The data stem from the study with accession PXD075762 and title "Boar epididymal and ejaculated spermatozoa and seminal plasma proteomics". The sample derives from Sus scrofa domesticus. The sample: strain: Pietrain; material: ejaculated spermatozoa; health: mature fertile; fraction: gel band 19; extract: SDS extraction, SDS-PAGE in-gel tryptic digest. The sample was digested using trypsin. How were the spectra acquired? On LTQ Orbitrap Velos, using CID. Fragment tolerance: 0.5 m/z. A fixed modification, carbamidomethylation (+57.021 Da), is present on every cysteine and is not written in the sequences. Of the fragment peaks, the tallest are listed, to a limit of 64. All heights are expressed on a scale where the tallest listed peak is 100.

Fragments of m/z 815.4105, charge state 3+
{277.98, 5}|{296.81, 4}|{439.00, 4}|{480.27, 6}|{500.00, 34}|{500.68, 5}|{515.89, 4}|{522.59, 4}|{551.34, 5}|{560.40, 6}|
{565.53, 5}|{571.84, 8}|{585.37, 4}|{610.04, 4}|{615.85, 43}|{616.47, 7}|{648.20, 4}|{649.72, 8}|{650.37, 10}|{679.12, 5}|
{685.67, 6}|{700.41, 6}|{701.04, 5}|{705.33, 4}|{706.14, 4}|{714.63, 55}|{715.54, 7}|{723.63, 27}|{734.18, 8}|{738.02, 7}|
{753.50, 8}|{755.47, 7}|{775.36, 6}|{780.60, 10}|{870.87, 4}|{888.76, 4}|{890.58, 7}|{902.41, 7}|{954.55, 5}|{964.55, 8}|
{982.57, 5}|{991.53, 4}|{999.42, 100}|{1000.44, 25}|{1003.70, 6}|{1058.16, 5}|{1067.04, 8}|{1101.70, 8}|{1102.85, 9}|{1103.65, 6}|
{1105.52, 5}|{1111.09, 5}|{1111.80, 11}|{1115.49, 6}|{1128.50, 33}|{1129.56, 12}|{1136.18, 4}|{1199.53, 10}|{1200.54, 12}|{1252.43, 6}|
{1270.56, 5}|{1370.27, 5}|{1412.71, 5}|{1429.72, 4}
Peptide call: QSPPKKPTPAAAAAEPFDNSTYR
P(correct): 90%
Modifications: none
Share of listed intensity explained: 50%
Bonds covered: 8 of 22
Stretches of unproven order: Q1-A10, D18-S20, T21-R23
Peaks accounted for: 755.47 = y6, 902.41 = y7, 999.42 = y8, 500.00 = y8^2, 1128.50 = y9, 1199.53 = y10, 1270.56 = y11, 1412.71 = y13, 723.63 = b15^2, 1003.70 = b20^2, 649.72 = b14-H2O^2, 714.63 = b15-H2O^2, 1000.44 = y8 13C, 1129.56 = y9 13C